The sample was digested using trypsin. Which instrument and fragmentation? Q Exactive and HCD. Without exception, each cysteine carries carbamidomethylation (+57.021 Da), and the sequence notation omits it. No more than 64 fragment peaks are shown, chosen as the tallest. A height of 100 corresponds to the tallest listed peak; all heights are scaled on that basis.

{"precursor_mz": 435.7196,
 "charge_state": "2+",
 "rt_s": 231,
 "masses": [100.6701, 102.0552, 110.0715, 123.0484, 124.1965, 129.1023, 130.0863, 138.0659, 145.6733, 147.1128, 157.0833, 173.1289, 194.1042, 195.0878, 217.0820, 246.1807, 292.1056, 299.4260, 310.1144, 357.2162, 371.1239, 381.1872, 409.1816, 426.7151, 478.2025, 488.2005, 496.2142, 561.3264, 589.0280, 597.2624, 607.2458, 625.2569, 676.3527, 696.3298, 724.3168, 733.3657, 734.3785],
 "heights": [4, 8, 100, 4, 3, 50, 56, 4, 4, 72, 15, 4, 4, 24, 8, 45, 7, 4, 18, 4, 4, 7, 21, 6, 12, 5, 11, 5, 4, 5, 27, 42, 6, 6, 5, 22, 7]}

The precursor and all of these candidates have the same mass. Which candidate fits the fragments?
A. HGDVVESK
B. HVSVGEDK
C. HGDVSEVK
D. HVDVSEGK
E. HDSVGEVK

C, namely HGDVSEVK.

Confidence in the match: confident, 99%
Explained peaks:
* 110.0715 = Imm-H
* 147.1128 = y1+
* 130.0863 = y1-NH3+
* 129.1023 = y1-H2O+
* 246.1807 = y2+
* 625.2569 = b6+
* 607.2458 = b6-H2O+
* 195.0878 = b2+
* 733.3657 = y7+
* 409.1816 = b4+
* 310.1144 = b3+
* 478.2025 = b5-H2O+
* 496.2142 = b5+
* 102.0552 = Imm-E
* 217.0820 = SE internal
* 292.1056 = b3-H2O+
* 381.1872 = a4+
* 696.3298 = a7+
* 426.7151 = precursor-H2O++
* 676.3527 = y6+
* 597.2624 = a6+
* 724.3168 = b7+
* 561.3264 = y5+
* 357.2162 = y3-H2O+